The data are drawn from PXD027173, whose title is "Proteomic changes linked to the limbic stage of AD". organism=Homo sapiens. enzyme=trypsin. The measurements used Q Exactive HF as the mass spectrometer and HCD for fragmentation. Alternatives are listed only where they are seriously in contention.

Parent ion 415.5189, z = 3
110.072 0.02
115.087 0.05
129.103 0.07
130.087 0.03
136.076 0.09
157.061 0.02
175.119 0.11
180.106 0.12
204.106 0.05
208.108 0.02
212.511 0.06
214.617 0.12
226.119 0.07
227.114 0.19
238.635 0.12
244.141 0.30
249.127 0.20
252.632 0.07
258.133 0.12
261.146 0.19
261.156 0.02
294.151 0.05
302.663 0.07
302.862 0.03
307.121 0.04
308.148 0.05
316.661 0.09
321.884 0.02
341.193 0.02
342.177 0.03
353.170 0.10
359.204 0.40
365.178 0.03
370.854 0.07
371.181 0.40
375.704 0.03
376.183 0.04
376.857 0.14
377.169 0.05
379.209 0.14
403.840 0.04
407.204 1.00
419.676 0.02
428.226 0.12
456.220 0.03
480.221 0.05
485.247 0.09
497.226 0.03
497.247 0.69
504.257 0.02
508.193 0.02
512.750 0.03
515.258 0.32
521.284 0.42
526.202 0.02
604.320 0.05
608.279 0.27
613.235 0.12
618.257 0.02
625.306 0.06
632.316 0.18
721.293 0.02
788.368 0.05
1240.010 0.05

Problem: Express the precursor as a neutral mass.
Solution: That works out to 1243.535 Da: (m/z − 1.00728) × 3.

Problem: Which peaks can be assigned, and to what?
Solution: 175.119 -> y1, 359.204 -> y3, 180.106 -> y3++, 526.202 -> y4, 613.235 -> y5, 307.121 -> y5++, 419.676 -> y7++, 244.141 -> b2, 407.204 -> b3, 204.106 -> b3++, 504.257 -> b4, 252.632 -> b4++, 632.316 -> b5, 316.661 -> b5++, 341.193 -> y3-H2O, 342.177 -> y3-NH3, 428.226 -> y4-H3PO4, 508.193 -> y4-H2O, 214.617 -> y4-H3PO4++, 515.258 -> y5-H3PO4, 258.133 -> y5-H3PO4++, 227.114 -> b2-NH3, 308.148 -> b5-NH3++, 788.368 -> b7-H3PO4, 379.209 -> a3, 604.320 -> a5, 226.119 -> int PQ, 136.076 -> imm Y

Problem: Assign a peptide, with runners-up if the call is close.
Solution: SRYPQSS[Phospho]PSR (secure)

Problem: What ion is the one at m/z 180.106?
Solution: The peak at m/z 180.106 is the ion y3++, which here means the last 3 residues (PSR), charge 2+.